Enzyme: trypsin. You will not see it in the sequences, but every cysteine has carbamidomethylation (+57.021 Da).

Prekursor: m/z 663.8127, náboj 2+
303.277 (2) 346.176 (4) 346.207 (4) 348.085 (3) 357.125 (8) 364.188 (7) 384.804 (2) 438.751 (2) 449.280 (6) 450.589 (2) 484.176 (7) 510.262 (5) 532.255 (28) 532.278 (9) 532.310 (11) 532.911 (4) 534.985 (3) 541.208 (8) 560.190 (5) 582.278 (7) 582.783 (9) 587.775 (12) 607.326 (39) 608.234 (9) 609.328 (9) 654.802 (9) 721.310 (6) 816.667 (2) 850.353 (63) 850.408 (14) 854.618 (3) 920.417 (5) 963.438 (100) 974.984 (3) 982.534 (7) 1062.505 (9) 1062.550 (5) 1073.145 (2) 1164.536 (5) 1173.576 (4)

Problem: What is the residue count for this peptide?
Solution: The peptide is 10 residues long.

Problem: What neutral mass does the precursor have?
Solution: Using (m/z − 1.00728) × 2, the mass is 1325.611 Da.

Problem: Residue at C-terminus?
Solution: It is arginine (R).

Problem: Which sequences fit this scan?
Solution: YTVIY[Phospho]PYTAR (prob. 0.99)

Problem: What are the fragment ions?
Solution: y7 963.438; y6 850.353; y5 607.326; parent-H2O++ 654.802; y8 1062.505; y9++ iso1 582.783; int(IY[Phospho]) 357.125; y9++ 582.278; b3 364.188; b3-H2O 346.176